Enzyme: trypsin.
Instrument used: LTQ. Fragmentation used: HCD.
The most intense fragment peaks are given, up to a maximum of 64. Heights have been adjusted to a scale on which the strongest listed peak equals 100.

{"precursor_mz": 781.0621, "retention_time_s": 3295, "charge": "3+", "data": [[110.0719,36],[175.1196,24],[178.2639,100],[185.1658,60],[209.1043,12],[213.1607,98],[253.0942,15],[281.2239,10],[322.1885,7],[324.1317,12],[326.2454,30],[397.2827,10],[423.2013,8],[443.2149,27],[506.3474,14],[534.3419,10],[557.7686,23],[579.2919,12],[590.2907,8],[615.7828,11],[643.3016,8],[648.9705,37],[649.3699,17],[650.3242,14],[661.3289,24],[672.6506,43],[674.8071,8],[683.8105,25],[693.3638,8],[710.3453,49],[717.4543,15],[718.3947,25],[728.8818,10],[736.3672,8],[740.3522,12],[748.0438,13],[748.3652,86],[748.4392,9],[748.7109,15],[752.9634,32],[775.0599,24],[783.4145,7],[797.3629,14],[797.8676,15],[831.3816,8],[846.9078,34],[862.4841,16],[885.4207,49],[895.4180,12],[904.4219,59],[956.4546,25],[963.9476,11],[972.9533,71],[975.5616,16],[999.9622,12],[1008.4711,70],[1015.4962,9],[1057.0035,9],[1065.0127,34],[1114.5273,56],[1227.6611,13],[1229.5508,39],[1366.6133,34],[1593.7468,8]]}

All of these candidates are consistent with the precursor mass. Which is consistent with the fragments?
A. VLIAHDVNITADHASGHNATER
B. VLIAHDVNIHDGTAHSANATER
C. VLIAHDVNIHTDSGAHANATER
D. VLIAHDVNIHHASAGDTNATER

B; VLIAHDVNIHDGTAHSANATER. Looking at matched b and y ions, we get 20 for A, 30 for B, 22 for C and 21 for D.

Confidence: very high
Peak annotations: imm H 110.0719; y1 175.1196; a2 185.1658; int AH 209.1043; b2 213.1607; int HD 253.0942; int IAH 322.1885; int AHD 324.1317; b3 326.2454; b4 397.2827; int AHDV 423.2013; y8^2 443.2149; a5 506.3474; b5 534.3419; y11^2 557.7686; y5 590.2907; b6 649.3699; y6 661.3289; y19^3 672.6506; y13-18^2 674.8071; y13^2 683.8105; b13^2 693.3638; y20^3 710.3453; b14^2 728.8818; y14^2 740.3522; y21^3 748.0438; y7 748.3652; b7 748.4392; precursor-18^3 775.0599; y16^2 846.9078; b8 862.4841; y8 885.4207; y17-18^2 895.4180; y17^2 904.4219; y9 956.4546; y18-18^2 963.9476; y18^2 972.9533; b9 975.5616; y19-17^2 999.9622; y19^2 1008.4711; y20^2 1065.0127; y11 1114.5273; b11 1227.6611; y12 1229.5508; y13 1366.6133; y15 1593.7468